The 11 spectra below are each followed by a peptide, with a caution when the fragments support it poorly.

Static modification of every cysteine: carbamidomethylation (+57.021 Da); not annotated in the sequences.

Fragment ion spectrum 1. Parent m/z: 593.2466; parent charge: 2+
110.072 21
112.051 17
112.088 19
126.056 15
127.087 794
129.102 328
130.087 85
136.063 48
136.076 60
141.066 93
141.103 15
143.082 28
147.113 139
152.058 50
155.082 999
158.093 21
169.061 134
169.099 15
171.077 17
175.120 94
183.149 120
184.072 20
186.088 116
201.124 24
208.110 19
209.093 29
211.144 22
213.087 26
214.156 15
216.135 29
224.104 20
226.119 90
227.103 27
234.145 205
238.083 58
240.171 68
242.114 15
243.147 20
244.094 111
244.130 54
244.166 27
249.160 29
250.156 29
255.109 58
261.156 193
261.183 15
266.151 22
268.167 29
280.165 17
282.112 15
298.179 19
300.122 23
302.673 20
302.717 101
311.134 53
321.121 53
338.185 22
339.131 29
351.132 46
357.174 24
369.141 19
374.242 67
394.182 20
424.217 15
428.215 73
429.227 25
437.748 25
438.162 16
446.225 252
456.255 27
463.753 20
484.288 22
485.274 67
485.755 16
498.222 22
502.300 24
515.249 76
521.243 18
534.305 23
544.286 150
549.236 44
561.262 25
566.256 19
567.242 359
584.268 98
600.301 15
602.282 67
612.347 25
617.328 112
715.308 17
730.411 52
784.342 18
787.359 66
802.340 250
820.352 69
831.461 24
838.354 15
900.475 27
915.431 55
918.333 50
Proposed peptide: GPISMSS[Phospho]PDSK 0.85; alternatively GPISMS[Phospho]SPDSK 0.10; alternatively GPIS[Phospho]MSSPDSK 0.05
Modified residues: phosphorylation on S7; Molecular formula: C45H77N12O21PS; Calculated mass: 1184.4785 Da; Bonds covered: 5 of 10; Organism: Neurospora crassa; Precursor neutral mass: 1184.479 Da; Residues the ladder does not order: G1-P2, S4-S7, P8-D9
Peak annotations for the leading candidate:
ion	m/z
a2	127.087
y1-H2O	129.102
y1-NH3	130.087
y1	147.113
b2	155.082
internal PI-CO	183.149
internal IS	201.124
internal PI	211.144
internal PD	213.087
y2-H2O	216.135
y2	234.145
a3	240.171
b3-H2O	250.156
b3	268.167
internal PIS-H2O	280.165
internal PIS	298.179
internal PDS	300.122
y4-H2O	428.215
y4	446.225
y5-H3PO4	515.249
y6-H3PO4	602.282
y8-H3PO4	820.352
y8	918.333

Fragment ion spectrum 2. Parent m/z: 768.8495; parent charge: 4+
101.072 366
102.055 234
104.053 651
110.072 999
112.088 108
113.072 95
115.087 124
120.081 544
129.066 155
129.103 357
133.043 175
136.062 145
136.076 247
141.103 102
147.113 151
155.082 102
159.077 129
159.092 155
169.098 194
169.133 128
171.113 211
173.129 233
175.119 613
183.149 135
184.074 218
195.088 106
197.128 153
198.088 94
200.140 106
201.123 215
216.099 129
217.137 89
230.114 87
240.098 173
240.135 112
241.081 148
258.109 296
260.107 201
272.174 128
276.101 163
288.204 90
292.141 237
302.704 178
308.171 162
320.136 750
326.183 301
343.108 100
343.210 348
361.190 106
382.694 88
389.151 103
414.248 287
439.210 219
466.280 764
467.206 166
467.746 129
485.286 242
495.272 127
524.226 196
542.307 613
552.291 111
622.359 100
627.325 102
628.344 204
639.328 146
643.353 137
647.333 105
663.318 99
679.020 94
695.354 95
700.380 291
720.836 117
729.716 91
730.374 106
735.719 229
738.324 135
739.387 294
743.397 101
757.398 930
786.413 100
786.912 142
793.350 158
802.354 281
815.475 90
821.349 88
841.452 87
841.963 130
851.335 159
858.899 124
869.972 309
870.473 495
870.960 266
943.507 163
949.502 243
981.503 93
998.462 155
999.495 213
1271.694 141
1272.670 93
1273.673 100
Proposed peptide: IGS[Phospho]SGGGDAVDREYEQLMQELGGTGAAPAR 0.45; alternatively IGSS[Phospho]GGGDAVDREYEQLMQELGGTGAAPAR 0.40
Organism: Neurospora crassa; Precursor neutral mass: 3071.369 Da
Peak annotations for the leading candidate:
ion	m/z
immonium Q	101.072
immonium E	102.055
immonium M	104.053
immonium R-NH3	112.088
immonium Y	136.076
b2	171.113
y1	175.119
internal GGT-H2O	198.088
internal GGT	216.099
internal TGA	230.114
b3-H3PO4	240.135
y3-NH3	326.183
y3	343.210
internal MQE	389.151
y4	414.248
y5	485.286
y6	542.307
y7	643.353
y8	700.380
b15-H3PO4 2+	738.324
y9-H2O	739.387
y9	757.398
b16-H3PO4 2+	802.354
b16 2+	851.335
b17-H3PO4 2+	858.899
y10	870.473
y11-H2O	981.503

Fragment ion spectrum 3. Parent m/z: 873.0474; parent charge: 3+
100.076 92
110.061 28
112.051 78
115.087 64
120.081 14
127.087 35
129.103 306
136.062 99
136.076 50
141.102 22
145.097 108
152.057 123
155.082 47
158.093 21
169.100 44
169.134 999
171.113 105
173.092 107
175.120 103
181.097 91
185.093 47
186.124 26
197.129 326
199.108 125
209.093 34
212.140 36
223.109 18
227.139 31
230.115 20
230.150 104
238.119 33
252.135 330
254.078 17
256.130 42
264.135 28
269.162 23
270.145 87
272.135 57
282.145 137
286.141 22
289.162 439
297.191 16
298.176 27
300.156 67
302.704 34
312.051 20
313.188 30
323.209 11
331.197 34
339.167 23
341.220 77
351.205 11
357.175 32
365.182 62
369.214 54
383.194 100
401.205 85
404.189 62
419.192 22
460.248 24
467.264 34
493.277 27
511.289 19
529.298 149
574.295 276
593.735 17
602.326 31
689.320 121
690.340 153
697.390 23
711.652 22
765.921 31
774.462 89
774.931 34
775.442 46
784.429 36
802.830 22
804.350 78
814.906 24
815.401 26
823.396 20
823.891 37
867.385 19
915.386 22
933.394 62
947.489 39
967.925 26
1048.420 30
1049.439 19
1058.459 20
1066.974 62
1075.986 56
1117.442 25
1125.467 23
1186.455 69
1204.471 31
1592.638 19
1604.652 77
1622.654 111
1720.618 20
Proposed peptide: ATPVPTTTKPASYSS[Phospho]DEDDGIDNR 0.45; alternatively ATPVPTTTKPASYS[Phospho]SDEDDGIDNR 0.35; alternatively ATPVPTTTKPAS[Phospho]YSSDEDDGIDNR 0.15
Organism: Neurospora crassa; Precursor neutral mass: 2616.120 Da
Peak annotations for the leading candidate:
ion	m/z
immonium Y	136.076
a2	145.097
b2-H2O	155.082
y1-NH3	158.093
b2	173.092
y1	175.120
internal PAS-H2O	238.119
b3-H2O	252.135
internal PAS	256.130
b3	270.145
y2-NH3	272.135
internal PTT-H2O	282.145
internal DGI	286.141
y2	289.162
internal KPA	297.191
internal TPV	298.176
internal PTT	300.156
internal TTK-H2O	313.188
internal TTK	331.197
a4	341.220
b4-H2O	351.205
b4	369.214
internal PTTT	401.205
y3	404.189
internal PASY	419.192
internal PTTTK	529.298
y5	574.295
y6	689.320
y7	804.350
y8-H2O	915.386
y8	933.394
y9	1048.420
y20-H3PO4 2+	1075.986
y10-H3PO4	1117.442
y11-H3PO4	1204.471
y15-H3PO4	1622.654

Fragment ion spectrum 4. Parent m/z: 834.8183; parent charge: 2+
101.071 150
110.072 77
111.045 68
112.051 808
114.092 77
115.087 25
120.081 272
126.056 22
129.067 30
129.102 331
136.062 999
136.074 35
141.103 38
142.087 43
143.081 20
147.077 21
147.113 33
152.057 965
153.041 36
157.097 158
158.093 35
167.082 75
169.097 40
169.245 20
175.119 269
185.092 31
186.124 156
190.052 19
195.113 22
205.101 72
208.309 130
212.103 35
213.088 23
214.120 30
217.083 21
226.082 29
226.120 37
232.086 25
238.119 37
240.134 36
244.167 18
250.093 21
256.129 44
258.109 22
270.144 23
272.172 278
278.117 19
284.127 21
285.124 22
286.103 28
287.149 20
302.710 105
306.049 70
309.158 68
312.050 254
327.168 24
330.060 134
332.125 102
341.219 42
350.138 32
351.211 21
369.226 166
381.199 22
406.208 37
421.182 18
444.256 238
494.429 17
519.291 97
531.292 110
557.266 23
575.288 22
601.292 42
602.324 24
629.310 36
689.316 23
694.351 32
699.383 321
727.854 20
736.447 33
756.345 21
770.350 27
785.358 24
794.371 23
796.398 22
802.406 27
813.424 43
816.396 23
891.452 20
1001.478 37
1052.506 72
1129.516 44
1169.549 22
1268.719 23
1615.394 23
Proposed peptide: DSFAS[Phospho]S[Phospho]TNPASPTAR 0.55; alternatively DSFAS[Phospho]ST[Phospho]NPASPTAR 0.25; alternatively DS[Phospho]FAS[Phospho]STNPASPTAR 0.05
Organism: Neurospora crassa; Precursor neutral mass: 1667.622 Da
Peak annotations for the leading candidate:
ion	m/z
immonium F	120.081
y1-NH3	158.093
y1	175.119
b3-H2O	332.125
b3	350.138
y4	444.256
y5	531.292
y6	602.324
y7	699.383
y8-NH3	796.398
y8	813.424

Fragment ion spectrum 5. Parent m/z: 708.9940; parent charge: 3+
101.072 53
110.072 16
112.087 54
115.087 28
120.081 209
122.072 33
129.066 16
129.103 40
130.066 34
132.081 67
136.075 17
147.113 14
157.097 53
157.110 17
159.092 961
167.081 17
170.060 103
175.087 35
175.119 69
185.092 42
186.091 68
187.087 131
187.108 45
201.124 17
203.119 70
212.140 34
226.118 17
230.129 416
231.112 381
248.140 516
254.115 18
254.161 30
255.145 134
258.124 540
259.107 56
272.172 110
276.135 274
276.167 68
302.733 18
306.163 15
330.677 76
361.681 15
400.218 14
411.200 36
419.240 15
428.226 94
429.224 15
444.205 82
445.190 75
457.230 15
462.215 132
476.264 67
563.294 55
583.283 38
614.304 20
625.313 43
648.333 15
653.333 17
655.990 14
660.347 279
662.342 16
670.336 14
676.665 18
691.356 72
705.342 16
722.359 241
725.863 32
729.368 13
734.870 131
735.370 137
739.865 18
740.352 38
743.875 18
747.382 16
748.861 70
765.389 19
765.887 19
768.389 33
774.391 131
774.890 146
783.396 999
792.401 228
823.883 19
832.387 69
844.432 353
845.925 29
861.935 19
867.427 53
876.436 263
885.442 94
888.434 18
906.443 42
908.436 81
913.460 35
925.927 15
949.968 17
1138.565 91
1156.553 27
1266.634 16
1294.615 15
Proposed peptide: QFWPSSRPQS[Phospho]PSPSGFPR 0.99
Modified residues: phosphorylation on S10; Molecular formula: C93H134N27O29P; Calculated mass: 2123.9578 Da; Bonds covered: 10 of 17; Organism: Neurospora crassa; Precursor neutral mass: 2123.960 Da; Residues the ladder does not order: Q1-F2, P4-S10
Peak annotations:
ion	m/z
a1	101.072
immonium R-NH3	112.087
immonium F	120.081
internal PS-CO	157.097
y1-H2O	157.110
immonium W	159.092
internal PS-H2O	167.081
y1	175.119
internal PS	185.092
internal PQ	226.118
a2	248.140
y2-H2O	254.161
y2-NH3	255.145
b2-H2O	258.124
b2-NH3	259.107
y2	272.172
b2	276.135
y6 2+	330.677
y3	419.240
internal PSSR	428.226
b3-H2O	444.205
b3-NH3	445.190
y9-H3PO4 2+	457.230
b3	462.215
y4	476.264
y5	563.294
internal PSSRPQ	653.333
y6	660.347
y13-H3PO4 2+	691.356
y7-H2O	729.368
y14-H3PO4 2+	734.870
y14-H3PO4 2+ M+1	735.370
y7	747.382
y15-H3PO4 2+	783.396
y15 2+	832.387
y8	844.432
y16-H3PO4 2+	876.436
y9-H3PO4	913.460
y17-H3PO4 2+	949.968
y11-H3PO4	1138.565

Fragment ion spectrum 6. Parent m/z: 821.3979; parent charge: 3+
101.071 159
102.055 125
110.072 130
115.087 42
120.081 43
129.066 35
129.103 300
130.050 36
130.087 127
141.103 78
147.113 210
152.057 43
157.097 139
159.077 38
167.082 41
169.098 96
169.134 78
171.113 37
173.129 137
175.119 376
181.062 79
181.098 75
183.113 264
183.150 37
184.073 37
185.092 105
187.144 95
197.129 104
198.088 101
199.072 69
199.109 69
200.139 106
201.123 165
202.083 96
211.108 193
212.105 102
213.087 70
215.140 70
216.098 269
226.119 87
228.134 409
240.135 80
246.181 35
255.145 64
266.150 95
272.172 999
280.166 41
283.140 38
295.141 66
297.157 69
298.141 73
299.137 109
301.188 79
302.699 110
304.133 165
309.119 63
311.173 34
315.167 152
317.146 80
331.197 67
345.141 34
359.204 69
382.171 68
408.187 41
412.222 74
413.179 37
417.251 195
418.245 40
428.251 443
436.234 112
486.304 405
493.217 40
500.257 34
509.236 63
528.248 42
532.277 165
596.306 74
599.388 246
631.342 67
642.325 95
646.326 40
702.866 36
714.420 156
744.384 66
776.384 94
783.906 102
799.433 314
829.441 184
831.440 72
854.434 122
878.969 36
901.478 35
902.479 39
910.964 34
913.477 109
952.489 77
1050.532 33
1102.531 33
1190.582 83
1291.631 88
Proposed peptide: LNSQTIGVM[Oxidation]ITAS[Phospho]HNPAVDNGVK 0.80; alternatively LNSQTIGVM[Oxidation]IT[Phospho]ASHNPAVDNGVK 0.20
Organism: Neurospora crassa; Precursor neutral mass: 2461.172 Da
Peak annotations for the leading candidate:
ion	m/z
immonium Q	101.071
immonium H	110.072
y1-H2O	129.103
y1-NH3	130.087
y1	147.113
a2	200.139
b2-NH3	211.108
b2	228.134
y2	246.181
internal NPA	283.140
b3-H2O	297.157
b3-NH3	298.141
internal SQT-H2O	299.137
internal GVM[Oxidation]	304.133
b3	315.167
internal SQT	317.146
y4	417.251
y5	532.277
y6	631.342
y13-H3PO4 2+	646.326
y14-H3PO4 2+	702.866
y15-H3PO4 2+	776.384
y8	799.433
y17-H3PO4 2+	854.434
y18-H3PO4 2+	910.964
y9	913.477
y10	1050.532
y12-H3PO4	1190.582
y13-H3PO4	1291.631

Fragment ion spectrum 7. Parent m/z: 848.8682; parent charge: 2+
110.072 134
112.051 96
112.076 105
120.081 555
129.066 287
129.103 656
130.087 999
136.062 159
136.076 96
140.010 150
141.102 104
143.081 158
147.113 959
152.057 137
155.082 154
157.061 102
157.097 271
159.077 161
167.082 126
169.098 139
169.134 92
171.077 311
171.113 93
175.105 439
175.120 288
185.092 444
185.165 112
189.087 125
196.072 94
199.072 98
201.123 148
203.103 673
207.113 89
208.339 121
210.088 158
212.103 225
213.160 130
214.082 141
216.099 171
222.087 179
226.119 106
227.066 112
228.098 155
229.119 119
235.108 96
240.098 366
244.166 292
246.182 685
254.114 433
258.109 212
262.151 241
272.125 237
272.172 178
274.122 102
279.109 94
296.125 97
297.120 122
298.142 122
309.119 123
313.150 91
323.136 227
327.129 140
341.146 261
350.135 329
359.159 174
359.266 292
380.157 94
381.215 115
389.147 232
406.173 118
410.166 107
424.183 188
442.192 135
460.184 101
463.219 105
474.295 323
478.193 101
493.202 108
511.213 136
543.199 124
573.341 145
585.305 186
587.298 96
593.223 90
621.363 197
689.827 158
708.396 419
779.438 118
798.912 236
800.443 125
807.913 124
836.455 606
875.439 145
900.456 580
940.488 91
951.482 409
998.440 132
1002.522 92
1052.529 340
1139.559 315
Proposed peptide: TTS[Phospho]STSTDGASFDIVK 0.45; alternatively TTSS[Phospho]TSTDGASFDIVK 0.35; alternatively TTSST[Phospho]STDGASFDIVK 0.10
Organism: Neurospora crassa; Precursor neutral mass: 1695.722 Da
Peak annotations for the leading candidate:
ion	m/z
immonium F	120.081
y1-H2O	129.103
y1-NH3	130.087
y1	147.113
b2-H2O	185.092
b2	203.103
internal GAS	216.099
y2	246.182
b3-H3PO4	272.125
internal SFD	350.135
b4-H3PO4	359.159
y3	359.266
internal SFDI	463.219
y4	474.295
y5	621.363
y6	708.396
y7	779.438
y8	836.455
y9	951.482
y10	1052.529
y11	1139.559

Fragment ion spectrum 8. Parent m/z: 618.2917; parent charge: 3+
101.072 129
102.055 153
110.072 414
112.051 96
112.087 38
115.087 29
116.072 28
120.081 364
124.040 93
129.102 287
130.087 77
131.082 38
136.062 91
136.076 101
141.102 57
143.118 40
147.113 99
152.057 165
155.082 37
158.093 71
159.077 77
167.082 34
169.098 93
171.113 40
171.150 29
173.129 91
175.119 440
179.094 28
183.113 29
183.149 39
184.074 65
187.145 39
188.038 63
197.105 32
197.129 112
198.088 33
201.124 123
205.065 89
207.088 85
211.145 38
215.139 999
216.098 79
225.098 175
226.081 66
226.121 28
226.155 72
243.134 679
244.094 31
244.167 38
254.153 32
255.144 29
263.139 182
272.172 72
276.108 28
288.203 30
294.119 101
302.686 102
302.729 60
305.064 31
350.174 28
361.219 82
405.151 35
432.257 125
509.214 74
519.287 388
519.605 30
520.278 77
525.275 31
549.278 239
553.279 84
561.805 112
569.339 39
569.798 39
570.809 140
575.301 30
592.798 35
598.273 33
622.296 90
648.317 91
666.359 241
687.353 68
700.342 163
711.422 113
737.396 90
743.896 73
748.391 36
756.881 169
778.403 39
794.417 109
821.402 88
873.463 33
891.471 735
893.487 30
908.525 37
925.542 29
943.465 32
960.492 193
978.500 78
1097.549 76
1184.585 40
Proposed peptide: IELSQSHS[Phospho]PGAFSASVR 0.99
Modified residues: phosphorylation on S8; Molecular formula: C76H122N23O29P; Calculated mass: 1851.8516 Da; Bonds covered: 10 of 16; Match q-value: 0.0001; Organism: Neurospora crassa; Precursor neutral mass: 1851.853 Da; Residues the ladder does not order: I1-E2, L3-S6, H7-S8, S15-V16
Peak annotations:
ion	m/z
immonium Q	101.072
immonium E	102.055
immonium H	110.072
immonium R-NH3	112.087
immonium F	120.081
internal SA-CO	131.082
internal PG	155.082
y1-NH3	158.093
internal SA	159.077
internal LS-CO	173.129
y1	175.119
internal LS-H2O	183.113
internal SH-CO	197.105
internal SQ-H2O	198.088
internal LS	201.124
internal SH-H2O	207.088
a2	215.139
internal SQ	216.098
internal SH	225.098
internal PGA	226.121
b2	243.134
internal HS[Phospho]	305.064
y3	361.219
y4	432.257
y5	519.287
y11-H3PO4 2+	549.278
y12-H3PO4 2+	592.798
y11 2+	598.273
y6	666.359
y14-H3PO4 2+	700.342
y7	737.396
y15-H3PO4 2+	756.881
y8	794.417
y16-H3PO4 2+	821.402
y9-H2O	873.463
y9	891.471
y10-H3PO4	960.492
y11-H3PO4	1097.549
y12-H3PO4	1184.585

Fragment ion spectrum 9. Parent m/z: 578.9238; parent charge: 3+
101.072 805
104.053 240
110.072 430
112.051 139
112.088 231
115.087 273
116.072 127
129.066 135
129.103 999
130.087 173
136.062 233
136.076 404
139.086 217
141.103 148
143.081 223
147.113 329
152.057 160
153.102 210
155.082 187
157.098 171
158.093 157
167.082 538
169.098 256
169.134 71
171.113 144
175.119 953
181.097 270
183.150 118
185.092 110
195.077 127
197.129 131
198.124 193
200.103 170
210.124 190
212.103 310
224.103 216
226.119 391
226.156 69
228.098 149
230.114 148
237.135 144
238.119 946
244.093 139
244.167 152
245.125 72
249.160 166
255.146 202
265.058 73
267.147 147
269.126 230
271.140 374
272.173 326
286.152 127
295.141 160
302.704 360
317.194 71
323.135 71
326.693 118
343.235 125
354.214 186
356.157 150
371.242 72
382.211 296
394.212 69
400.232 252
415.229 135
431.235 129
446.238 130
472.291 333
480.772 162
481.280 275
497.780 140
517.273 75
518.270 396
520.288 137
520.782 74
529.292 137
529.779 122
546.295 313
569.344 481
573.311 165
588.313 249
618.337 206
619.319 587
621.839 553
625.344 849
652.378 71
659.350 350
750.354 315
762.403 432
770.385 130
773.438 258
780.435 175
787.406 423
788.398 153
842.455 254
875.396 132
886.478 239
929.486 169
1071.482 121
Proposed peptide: LYS[Phospho]PGGTTQMTSQQR 0.60; alternatively LYSPGGTT[Phospho]QMTSQQR 0.10; alternatively LYSPGGT[Phospho]TQMTSQQR 0.10; alternatively LY[Phospho]SPGGTTQMTSQQR 0.10
Organism: Neurospora crassa; Precursor neutral mass: 1733.750 Da
Peak annotations for the leading candidate:
ion	m/z
immonium Q	101.072
immonium M	104.053
immonium R-NH3	112.088
immonium Y	136.076
y1-NH3	158.093
y1	175.119
a2	249.160
y2-NH3	286.152
y3	431.235
y4	518.270
y5	619.319
y6	750.354

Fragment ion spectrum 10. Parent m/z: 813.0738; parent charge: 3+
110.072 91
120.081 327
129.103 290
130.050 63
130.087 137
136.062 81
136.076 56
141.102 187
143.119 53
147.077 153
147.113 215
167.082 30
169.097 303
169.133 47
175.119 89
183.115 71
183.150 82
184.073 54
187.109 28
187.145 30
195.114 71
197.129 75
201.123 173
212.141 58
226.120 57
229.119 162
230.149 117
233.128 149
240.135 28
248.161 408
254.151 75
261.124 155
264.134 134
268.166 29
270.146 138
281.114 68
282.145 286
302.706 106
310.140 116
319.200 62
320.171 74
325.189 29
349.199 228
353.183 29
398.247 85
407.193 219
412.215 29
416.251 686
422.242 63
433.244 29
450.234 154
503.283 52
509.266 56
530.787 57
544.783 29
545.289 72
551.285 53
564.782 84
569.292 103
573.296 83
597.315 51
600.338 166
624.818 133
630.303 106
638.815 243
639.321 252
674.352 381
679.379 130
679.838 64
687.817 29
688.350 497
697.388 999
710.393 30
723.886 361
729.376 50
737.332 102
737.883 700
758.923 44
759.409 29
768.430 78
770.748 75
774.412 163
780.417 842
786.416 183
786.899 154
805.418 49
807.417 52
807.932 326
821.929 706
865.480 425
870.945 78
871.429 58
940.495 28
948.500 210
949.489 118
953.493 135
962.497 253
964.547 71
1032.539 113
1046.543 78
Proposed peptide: AGSRERPS[Phospho]PPAGMVVPAPPSPATK 0.60; alternatively AGS[Phospho]RERPSPPAGMVVPAPPSPATK 0.35
Organism: Neurospora crassa; Precursor neutral mass: 2436.200 Da
Peak annotations for the leading candidate:
ion	m/z
y1-H2O	129.103
y1-NH3	130.087
internal PA-CO	141.102
y1	147.113
internal PA	169.097
internal VP-CO	169.133
internal PP	195.114
internal VP	197.129
internal PAG	226.120
y2-H2O	230.149
y2	248.161
internal PPS-H2O	264.134
internal VPA	268.166
internal PAT	270.146
internal PPS	282.145
y3	319.200
b6-H2O 2+	320.171
y7 2+	349.199
internal APPS	353.183
b8-H3PO4 2+	412.215
y4	416.251
y9 2+	433.244
internal PAPPS	450.234
y5	503.283
b10-H3PO4 2+	509.266
b11-H3PO4 2+	544.783
internal PPSPAT	551.285
b12-H3PO4 2+	573.296
y6	600.338
b13-H3PO4 2+	638.815
b13-H3PO4 2+ M+1	639.321
y7-H2O	679.379
b14-H3PO4 2+	688.350
y7	697.388
y15 2+	710.393
b14 2+	737.332
b15-H3PO4 2+	737.883
y16 2+	758.923
y8	768.430
prec-H3PO4 3+	780.417
b16-H3PO4 2+	786.416
b17-H3PO4 2+	821.929
y9	865.480
b20-H3PO4 2+	962.497
y10	964.547
b22-H3PO4 2+	1046.543

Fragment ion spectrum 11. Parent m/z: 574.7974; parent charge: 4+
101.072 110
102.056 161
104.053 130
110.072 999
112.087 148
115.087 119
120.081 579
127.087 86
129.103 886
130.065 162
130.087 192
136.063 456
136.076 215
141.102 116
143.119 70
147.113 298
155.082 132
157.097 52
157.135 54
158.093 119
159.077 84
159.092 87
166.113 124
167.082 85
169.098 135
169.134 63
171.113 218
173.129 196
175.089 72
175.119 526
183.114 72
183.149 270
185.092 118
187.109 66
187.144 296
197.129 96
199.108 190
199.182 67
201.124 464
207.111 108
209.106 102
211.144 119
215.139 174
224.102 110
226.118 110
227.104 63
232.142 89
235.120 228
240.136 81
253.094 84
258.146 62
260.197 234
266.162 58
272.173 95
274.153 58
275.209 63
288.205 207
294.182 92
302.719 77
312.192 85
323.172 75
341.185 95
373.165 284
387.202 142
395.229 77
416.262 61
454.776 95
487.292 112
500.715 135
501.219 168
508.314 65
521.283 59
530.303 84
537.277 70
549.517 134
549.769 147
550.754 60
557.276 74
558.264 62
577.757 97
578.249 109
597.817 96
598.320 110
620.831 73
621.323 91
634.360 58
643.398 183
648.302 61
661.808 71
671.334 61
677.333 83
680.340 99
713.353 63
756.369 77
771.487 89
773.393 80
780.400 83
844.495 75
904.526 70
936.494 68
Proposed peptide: TPITLLSLGTQHANIS[Phospho]HGDLK 0.90
Modified residues: phosphorylation on S16; Molecular formula: C97H163N28O34P; Calculated mass: 2295.1624 Da; Bonds covered: 4 of 20; Organism: Neurospora crassa; Precursor neutral mass: 2295.160 Da; Residues the ladder does not order: T1-P2, T4-D19
Peak annotations:
ion	m/z
immonium Q	101.072
immonium H	110.072
y1-H2O	129.103
y1-NH3	130.087
y1	147.113
a2	171.113
b2	199.108
y2	260.197
b3-H2O	294.182
b3	312.192
b4-H2O	395.229
b5-H2O	508.314
y10-H3PO4 2+	537.277
y10-NH3 2+	577.757
y13-H3PO4 2+	680.340
y15-H3PO4 2+	780.400
y9-H3PO4	936.494

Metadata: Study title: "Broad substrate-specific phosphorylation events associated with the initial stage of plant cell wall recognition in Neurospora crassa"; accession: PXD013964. The sample was taken from Neurospora crassa. The digest was prepared with trypsin. The mass spectrometer used for acquisition was Q Exactive.